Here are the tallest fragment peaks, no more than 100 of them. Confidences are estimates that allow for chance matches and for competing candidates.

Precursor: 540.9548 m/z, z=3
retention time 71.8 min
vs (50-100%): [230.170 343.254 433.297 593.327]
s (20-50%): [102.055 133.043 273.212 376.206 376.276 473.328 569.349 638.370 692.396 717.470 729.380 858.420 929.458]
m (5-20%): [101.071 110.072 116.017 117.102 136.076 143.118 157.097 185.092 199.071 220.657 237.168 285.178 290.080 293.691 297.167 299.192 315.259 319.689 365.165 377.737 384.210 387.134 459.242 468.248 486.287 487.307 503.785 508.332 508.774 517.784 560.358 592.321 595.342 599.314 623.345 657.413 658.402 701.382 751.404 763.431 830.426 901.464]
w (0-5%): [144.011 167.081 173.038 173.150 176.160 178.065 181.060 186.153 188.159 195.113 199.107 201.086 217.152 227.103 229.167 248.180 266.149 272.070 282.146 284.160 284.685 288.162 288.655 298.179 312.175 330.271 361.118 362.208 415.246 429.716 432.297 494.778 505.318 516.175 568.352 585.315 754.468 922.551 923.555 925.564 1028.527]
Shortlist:
1) (+229.16)-LPEC(+57.02)EAVC(+57.02)GK(+229.16) 0.99
Formula: C63[13C]8H119N15[15N]2O21S2
Precursor error: +0.5 ppm
Explained intensity: 54%
Observed mass: 1619.843 Da
Order not shown by the fragments: P2-E3
Marked peaks:
* 593.327 = y3
* 230.170 = intact tag
* 433.297 = y2
* 343.254 = b1
* 569.349 = b3
* 133.043 = imm(C(cam))
* 102.055 = imm(E)
* 376.276 = y1
* 858.420 = b5
* 929.458 = b6
* 729.380 = b4
* 692.396 = y4
* 297.167 = y3++
* 315.259 = a1
* 830.426 = a5
* 901.464 = a6
* 763.431 = y5
* 387.134 = int(PEC(+57.02))
* 701.382 = a4
* 516.175 = int(PEC(+57.02)E)
* 1028.527 = b7
* 217.152 = y2++
* 288.655 = y3-NH3++
* 361.118 = int(C(+57.02)EA)

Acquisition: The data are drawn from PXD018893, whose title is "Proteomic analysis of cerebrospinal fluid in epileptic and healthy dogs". Taxonomy: Canis lupus familiaris. Conditions of this sample: material: cerebrospinal fluid. Enzymatic digestion was performed using trypsin. What were the spectra measured on? Q Exactive Plus.